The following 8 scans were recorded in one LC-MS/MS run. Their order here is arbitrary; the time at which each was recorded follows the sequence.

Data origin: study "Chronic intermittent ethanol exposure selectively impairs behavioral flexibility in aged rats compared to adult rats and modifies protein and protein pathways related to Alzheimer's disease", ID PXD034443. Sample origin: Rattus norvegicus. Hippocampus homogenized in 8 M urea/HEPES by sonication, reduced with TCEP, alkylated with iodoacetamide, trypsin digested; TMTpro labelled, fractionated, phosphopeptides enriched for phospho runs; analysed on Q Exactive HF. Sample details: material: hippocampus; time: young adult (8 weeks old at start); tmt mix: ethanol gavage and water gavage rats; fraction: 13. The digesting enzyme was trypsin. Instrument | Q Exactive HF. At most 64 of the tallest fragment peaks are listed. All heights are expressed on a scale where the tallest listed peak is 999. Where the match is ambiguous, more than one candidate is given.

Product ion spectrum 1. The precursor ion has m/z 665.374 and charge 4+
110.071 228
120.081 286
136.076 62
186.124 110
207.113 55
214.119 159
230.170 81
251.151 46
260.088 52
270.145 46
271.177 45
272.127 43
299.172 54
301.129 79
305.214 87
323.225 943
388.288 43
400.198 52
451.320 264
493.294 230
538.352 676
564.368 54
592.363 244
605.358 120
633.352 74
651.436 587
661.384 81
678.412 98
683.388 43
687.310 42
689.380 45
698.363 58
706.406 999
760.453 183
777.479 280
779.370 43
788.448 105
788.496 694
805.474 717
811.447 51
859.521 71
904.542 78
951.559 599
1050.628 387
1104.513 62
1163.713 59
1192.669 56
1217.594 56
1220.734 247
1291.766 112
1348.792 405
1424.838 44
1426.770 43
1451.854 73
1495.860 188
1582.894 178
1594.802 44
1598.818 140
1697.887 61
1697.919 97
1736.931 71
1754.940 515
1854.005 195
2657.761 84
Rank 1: (+304.21)-TSVNVVGDSFGAGIVYHLSK(+304.21) (almost certain)
Fragment ions:
110.071 228 immonium H
120.081 286 immonium F
136.076 62 immonium Y
186.124 110 int VN-CO
207.113 55 none
214.119 159 int VN
230.170 81 none
251.151 46 int HL
260.088 52 int GDS
270.145 46 none
271.177 45 none
272.127 43 int VGD
299.172 54 int GAGI
301.129 79 int YH
305.214 87 tag ion
323.225 943 none
388.288 43 none
400.198 52 int VYH
451.320 264 y1
493.294 230 b2
538.352 676 y2
564.368 54 a3
592.363 244 b3
605.358 120 none
633.352 74 none
651.436 587 y3
661.384 81 none
678.412 98 a4
683.388 43 none
687.310 42 none
689.380 45 b4-NH3
698.363 58 none
706.406 999 b4
760.453 183 none
777.479 280 a5
779.370 43 none
788.448 105 b5-NH3
788.496 694 y4
805.474 717 b5
811.447 51 none
859.521 71 none
904.542 78 b6
951.559 599 y5
1050.628 387 y6
1104.513 62 none
1163.713 59 y7
1192.669 56 none
1217.594 56 none
1220.734 247 y8
1291.766 112 y9
1348.792 405 y10
1424.838 44 none
1426.770 43 none
1451.854 73 none
1495.860 188 y11
1582.894 178 y12
1594.802 44 none
1598.818 140 none
1697.887 61 none
1697.919 97 y13
1736.931 71 y14-H2O
1754.940 515 y14
1854.005 195 y15
2657.761 84 none
tR = 69.3 min

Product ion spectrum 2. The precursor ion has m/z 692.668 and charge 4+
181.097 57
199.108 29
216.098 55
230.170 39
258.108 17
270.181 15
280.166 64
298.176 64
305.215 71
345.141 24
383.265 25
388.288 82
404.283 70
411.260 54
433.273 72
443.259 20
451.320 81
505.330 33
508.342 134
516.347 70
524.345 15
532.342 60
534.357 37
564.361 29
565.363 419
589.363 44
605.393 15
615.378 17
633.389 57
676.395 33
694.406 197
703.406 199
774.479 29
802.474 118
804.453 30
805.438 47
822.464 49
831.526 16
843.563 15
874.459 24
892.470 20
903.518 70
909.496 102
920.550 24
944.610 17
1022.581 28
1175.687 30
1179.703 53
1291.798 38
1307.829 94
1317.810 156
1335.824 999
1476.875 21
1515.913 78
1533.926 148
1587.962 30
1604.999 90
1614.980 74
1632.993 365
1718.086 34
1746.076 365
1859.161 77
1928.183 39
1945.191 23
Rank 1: (+304.21)-QVGNVTK(+304.21)PTVIISQEGGK(+304.21) (almost certain)
Fragment ions:
181.097 57 int PT-H2O
199.108 29 int PT
216.098 55 int SQ
230.170 39 none
258.108 17 int QE
270.181 15 none
280.166 64 int PTV-H2O
298.176 64 int PTV
305.215 71 tag ion
345.141 24 int SQE
383.265 25 none
388.288 82 none
404.283 70 none
411.260 54 int PTVI
433.273 72 b1
443.259 20 none
451.320 81 y1
505.330 33 none
508.342 134 y2
516.347 70 int TK(+304.21)-H2O
524.345 15 int PTVII
532.342 60 b2
534.357 37 int TK(+304.21)
564.361 29 none
565.363 419 y3
589.363 44 b3
605.393 15 none
615.378 17 none
633.389 57 none
676.395 33 y4-H2O
694.406 197 y4
703.406 199 b4
774.479 29 a5
802.474 118 b5
804.453 30 y5-H2O
805.438 47 y5-NH3
822.464 49 y5
831.526 16 none
843.563 15 none
874.459 24 none
892.470 20 y6-NH3
903.518 70 b6
909.496 102 y6
920.550 24 none
944.610 17 none
1022.581 28 y7
1175.687 30 none
1179.703 53 none
1291.798 38 none
1307.829 94 a7
1317.810 156 b7-H2O
1335.824 999 b7
1476.875 21 none
1515.913 78 b9-H2O
1533.926 148 b9
1587.962 30 none
1604.999 90 a10
1614.980 74 b10-H2O
1632.993 365 b10
1718.086 34 a11
1746.076 365 b11
1859.161 77 b12
1928.183 39 b13-H2O
1945.191 23 none
tR = 61.1 min

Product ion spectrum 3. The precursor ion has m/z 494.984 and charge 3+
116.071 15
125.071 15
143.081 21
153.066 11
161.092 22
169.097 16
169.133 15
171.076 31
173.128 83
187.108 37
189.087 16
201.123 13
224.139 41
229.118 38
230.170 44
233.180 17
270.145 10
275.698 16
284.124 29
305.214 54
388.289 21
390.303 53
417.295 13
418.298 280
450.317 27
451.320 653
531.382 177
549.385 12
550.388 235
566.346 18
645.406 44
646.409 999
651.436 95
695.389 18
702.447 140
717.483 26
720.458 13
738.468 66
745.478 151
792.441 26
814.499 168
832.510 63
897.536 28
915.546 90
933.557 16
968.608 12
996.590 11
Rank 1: (+304.21)-IIDVSTVK(+304.21) (almost certain)
Fragment ions:
116.071 15 none
125.071 15 none
143.081 21 none
153.066 11 none
161.092 22 int ST-CO
169.097 16 int VS-H2O
169.133 15 none
171.076 31 int ST-H2O
173.128 83 int TV-CO
187.108 37 int VS
189.087 16 int ST
201.123 13 int TV
224.139 41 none
229.118 38 int ID
230.170 44 none
233.180 17 none
270.145 10 none
275.698 16 y2²⁺
284.124 29 none
305.214 54 tag ion
388.289 21 none
390.303 53 a1
417.295 13 none
418.298 280 b1
450.317 27 none
451.320 653 y1
531.382 177 b2
549.385 12 none
550.388 235 y2
566.346 18 none
645.406 44 none
646.409 999 b3
651.436 95 y3
695.389 18 none
702.447 140 none
717.483 26 a4
720.458 13 y4-H2O
738.468 66 y4
745.478 151 b4
792.441 26 none
814.499 168 b5-H2O
832.510 63 b5
897.536 28 none
915.546 90 b6-H2O
933.557 16 b6
968.608 12 none
996.590 11 none
tR = 70.0 min

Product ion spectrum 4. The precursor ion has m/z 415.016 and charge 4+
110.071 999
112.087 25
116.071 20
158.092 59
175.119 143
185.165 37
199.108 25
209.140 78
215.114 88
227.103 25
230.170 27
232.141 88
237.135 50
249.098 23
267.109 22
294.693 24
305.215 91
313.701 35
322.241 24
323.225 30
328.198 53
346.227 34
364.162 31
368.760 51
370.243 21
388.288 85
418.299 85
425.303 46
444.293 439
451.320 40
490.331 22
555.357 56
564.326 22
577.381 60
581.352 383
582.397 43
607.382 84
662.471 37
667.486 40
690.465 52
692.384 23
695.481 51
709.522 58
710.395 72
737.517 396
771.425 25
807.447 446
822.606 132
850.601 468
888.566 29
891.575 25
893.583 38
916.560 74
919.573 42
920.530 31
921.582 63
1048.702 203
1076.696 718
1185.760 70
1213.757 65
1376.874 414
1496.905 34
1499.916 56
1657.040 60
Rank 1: (+304.21)-K(+304.21)IPEHVLGR (almost certain)
Fragment ions:
110.071 999 immonium H
112.087 25 immonium R-NH3
116.071 20 none
158.092 59 y1-NH3
175.119 143 y1
185.165 37 none
199.108 25 int PE-CO
209.140 78 int HV-CO
215.114 88 y2-NH3
227.103 25 int PE
230.170 27 none
232.141 88 y2
237.135 50 int HV
249.098 23 int EH-H2O
267.109 22 int EH
294.693 24 none
305.215 91 tag ion
313.701 35 none
322.241 24 none
323.225 30 none
328.198 53 y3-NH3
346.227 34 none
364.162 31 int PEH
368.760 51 none
370.243 21 none
388.288 85 none
418.299 85 none
425.303 46 none
444.293 439 y4
451.320 40 none
490.331 22 none
555.357 56 none
564.326 22 y5-NH3
577.381 60 none
581.352 383 y5
582.397 43 none
607.382 84 b5²⁺
662.471 37 none
667.486 40 none
690.465 52 none
692.384 23 y6-H2O
695.481 51 none
709.522 58 a1
710.395 72 y6
737.517 396 b1
771.425 25 none
807.447 446 y7
822.606 132 a2
850.601 468 b2
888.566 29 none
891.575 25 none
893.583 38 none
916.560 74 none
919.573 42 none
920.530 31 y8
921.582 63 none
1048.702 203 a4
1076.696 718 b4
1185.760 70 a5
1213.757 65 b5
1376.874 414 none
1496.905 34 none
1499.916 56 none
1657.040 60 precursor
tR = 39.1 min

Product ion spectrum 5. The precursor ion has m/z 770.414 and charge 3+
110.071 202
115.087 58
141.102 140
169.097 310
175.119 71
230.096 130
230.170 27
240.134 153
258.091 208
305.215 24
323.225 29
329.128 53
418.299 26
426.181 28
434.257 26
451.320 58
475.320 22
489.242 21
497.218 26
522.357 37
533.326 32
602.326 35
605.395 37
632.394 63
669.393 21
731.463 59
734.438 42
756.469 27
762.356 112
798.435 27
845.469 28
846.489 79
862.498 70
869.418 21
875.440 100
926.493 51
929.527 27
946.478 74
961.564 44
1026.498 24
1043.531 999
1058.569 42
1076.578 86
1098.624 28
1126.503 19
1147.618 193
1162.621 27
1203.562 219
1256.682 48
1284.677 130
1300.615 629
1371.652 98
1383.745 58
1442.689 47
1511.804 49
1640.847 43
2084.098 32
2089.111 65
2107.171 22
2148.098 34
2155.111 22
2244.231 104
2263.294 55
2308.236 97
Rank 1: (+304.21)-EVVVDTEAHVQEM(+15.99)AK(+304.21) (almost certain)
Fragment ions:
110.071 202 immonium H
115.087 58 none
141.102 140 none
169.097 310 none
175.119 71 none
230.096 130 none
230.170 27 none
240.134 153 none
258.091 208 none
305.215 24 tag ion
323.225 29 none
329.128 53 none
418.299 26 none
426.181 28 none
434.257 26 b1
451.320 58 y1
475.320 22 none
489.242 21 none
497.218 26 none
522.357 37 y2
533.326 32 b2
602.326 35 none
605.395 37 y3-CH4SO
632.394 63 b3
669.393 21 y3
731.463 59 b4
734.438 42 y4-CH4SO
756.469 27 none
762.356 112 none
798.435 27 y4
845.469 28 none
846.489 79 b5
862.498 70 y5-CH4SO
869.418 21 none
875.440 100 none
926.493 51 y5
929.527 27 b6-H2O
946.478 74 none
961.564 44 y6-CH4SO
1026.498 24 none
1043.531 999 none
1058.569 42 b7-H2O
1076.578 86 b7
1098.624 28 y7-CH4SO
1126.503 19 none
1147.618 193 b8
1162.621 27 y7
1203.562 219 none
1256.682 48 a9
1284.677 130 b9
1300.615 629 none
1371.652 98 none
1383.745 58 b10
1442.689 47 none
1511.804 49 b11
1640.847 43 b12
2084.098 32 none
2089.111 65 none
2107.171 22 none
2148.098 34 none
2155.111 22 none
2244.231 104 none
2263.294 55 none
2308.236 97 none
tR = 48.7 min

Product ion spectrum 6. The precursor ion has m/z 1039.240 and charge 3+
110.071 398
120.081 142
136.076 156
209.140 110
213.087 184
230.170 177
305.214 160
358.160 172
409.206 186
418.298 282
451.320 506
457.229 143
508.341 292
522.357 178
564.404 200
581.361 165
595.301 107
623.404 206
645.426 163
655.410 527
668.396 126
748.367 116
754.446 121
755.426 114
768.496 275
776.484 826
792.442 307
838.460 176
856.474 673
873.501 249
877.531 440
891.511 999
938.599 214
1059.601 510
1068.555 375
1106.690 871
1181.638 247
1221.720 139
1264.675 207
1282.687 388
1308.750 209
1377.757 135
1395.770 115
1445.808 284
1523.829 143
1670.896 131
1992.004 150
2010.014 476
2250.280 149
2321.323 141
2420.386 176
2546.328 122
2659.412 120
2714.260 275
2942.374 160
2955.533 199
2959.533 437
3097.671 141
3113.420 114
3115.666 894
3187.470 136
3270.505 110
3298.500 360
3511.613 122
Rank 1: (+304.21)-LYSSTPDLTIQFHSDPAGLIFGK(+304.21) (almost certain)
Fragment ions:
110.071 398 immonium H
120.081 142 immonium F
136.076 156 immonium Y
209.140 110 none
213.087 184 int PD
230.170 177 none
305.214 160 tag ion
358.160 172 none
409.206 186 none
418.298 282 b1
451.320 506 y1
457.229 143 none
508.341 292 y2
522.357 178 none
564.404 200 none
581.361 165 b2
595.301 107 none
623.404 206 none
645.426 163 none
655.410 527 y3
668.396 126 b3
748.367 116 none
754.446 121 none
755.426 114 b4
768.496 275 y4
776.484 826 none
792.442 307 none
838.460 176 b5-H2O
856.474 673 b5
873.501 249 none
877.531 440 none
891.511 999 none
938.599 214 y6
1059.601 510 none
1068.555 375 b7
1106.690 871 y8
1181.638 247 b8
1221.720 139 y9
1264.675 207 b9-H2O
1282.687 388 b9
1308.750 209 y10
1377.757 135 b10-H2O
1395.770 115 b10
1445.808 284 y11
1523.829 143 b11
1670.896 131 b12
1992.004 150 b15-H2O
2010.014 476 b15
2250.280 149 none
2321.323 141 none
2420.386 176 none
2546.328 122 none
2659.412 120 none
2714.260 275 none
2942.374 160 none
2955.533 199 none
2959.533 437 none
3097.671 141 none
3113.420 114 none
3115.666 894 none
3187.470 136 none
3270.505 110 none
3298.500 360 none
3511.613 122 none
tR = 95.0 min

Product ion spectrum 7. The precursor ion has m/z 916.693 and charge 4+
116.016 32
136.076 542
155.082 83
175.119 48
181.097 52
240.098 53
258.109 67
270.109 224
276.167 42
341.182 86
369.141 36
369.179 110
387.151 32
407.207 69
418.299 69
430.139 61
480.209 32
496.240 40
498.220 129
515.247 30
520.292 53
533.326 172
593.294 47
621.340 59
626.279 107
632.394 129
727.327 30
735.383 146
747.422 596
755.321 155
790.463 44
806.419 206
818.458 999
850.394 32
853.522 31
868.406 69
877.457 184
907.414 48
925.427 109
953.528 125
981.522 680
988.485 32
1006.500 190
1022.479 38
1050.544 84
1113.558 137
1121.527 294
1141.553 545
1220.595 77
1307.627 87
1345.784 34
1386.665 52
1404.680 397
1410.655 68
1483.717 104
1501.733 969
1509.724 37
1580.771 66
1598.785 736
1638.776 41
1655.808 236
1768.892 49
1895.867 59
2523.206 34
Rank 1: (+304.21)-LDVDAYC(+57.02)PGDVEQELGPPPSVDEAANTLMTR (almost certain)
Fragment ions:
116.016 32 none
136.076 542 immonium Y
155.082 83 int PG
175.119 48 y1
181.097 52 none
240.098 53 int EQ-H2O
258.109 67 int EQ
270.109 224 int PGD
276.167 42 y2
341.182 86 none
369.141 36 int EQE-H2O
369.179 110 int PGDV
387.151 32 int EQE
407.207 69 y3
418.299 69 b1
430.139 61 int C(+57.02)PGD
480.209 32 none
496.240 40 int PPSVD
498.220 129 int PGDVE
515.247 30 none
520.292 53 y4
533.326 172 b2
593.294 47 int PPPSVD
621.340 59 y5
626.279 107 int PGDVEQ
632.394 129 b3
727.327 30 none
735.383 146 y6
747.422 596 b4
755.321 155 none
790.463 44 a5
806.419 206 y7
818.458 999 b5
850.394 32 none
853.522 31 none
868.406 69 none
877.457 184 y8
907.414 48 none
925.427 109 none
953.528 125 a6
981.522 680 b6
988.485 32 y9-H2O
1006.500 190 y9
1022.479 38 none
1050.544 84 none
1113.558 137 a7
1121.527 294 y10
1141.553 545 b7
1220.595 77 y11
1307.627 87 y12
1345.784 34 none
1386.665 52 y13-H2O
1404.680 397 y13
1410.655 68 b10
1483.717 104 y14-H2O
1501.733 969 y14
1509.724 37 b11
1580.771 66 y15-H2O
1598.785 736 y15
1638.776 41 b12
1655.808 236 y16
1768.892 49 y17
1895.867 59 b14
2523.206 34 y24
tR = 95.5 min

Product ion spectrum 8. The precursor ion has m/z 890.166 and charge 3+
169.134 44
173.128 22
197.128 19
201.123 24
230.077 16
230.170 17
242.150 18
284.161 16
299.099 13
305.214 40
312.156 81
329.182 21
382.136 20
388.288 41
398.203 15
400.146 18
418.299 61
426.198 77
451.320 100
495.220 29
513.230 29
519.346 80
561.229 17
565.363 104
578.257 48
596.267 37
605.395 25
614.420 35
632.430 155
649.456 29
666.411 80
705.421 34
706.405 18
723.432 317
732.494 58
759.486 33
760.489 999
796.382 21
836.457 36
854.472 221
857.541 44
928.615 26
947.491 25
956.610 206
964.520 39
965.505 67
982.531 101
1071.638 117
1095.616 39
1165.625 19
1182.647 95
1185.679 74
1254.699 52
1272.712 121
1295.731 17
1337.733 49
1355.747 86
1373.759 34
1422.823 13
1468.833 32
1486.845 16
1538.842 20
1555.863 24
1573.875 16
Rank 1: (+304.21)-LTLQPVDNSTISLQMGTNK(+304.21) (almost certain)
Fragment ions:
169.134 44 int PV-CO
173.128 22 int IS-CO
197.128 19 int PV
201.123 24 int IS
230.077 16 int DN
230.170 17 none
242.150 18 int LQ
284.161 16 none
299.099 13 none
305.214 40 tag ion
312.156 81 int PVD
329.182 21 int SLQ
382.136 20 none
388.288 41 none
398.203 15 none
400.146 18 none
418.299 61 b1
426.198 77 int PVDN
451.320 100 y1
495.220 29 none
513.230 29 int PVDNS
519.346 80 b2
561.229 17 none
565.363 104 y2
578.257 48 none
596.267 37 none
605.395 25 none
614.420 35 b3-H2O
632.430 155 b3
649.456 29 none
666.411 80 y3
705.421 34 y4-H2O
706.405 18 y4-NH3
723.432 317 y4
732.494 58 a4
759.486 33 none
760.489 999 b4
796.382 21 none
836.457 36 y5-H2O
854.472 221 y5
857.541 44 b5
928.615 26 a6
947.491 25 none
956.610 206 b6
964.520 39 y6-H2O
965.505 67 y6-NH3
982.531 101 y6
1071.638 117 b7
1095.616 39 y7
1165.625 19 y8-NH3
1182.647 95 y8
1185.679 74 b8
1254.699 52 b9-H2O
1272.712 121 b9
1295.731 17 y9
1337.733 49 none
1355.747 86 b10-H2O
1373.759 34 b10
1422.823 13 none
1468.833 32 b11-H2O
1486.845 16 b11
1538.842 20 none
1555.863 24 b12-H2O
1573.875 16 b12
tR = 85.6 min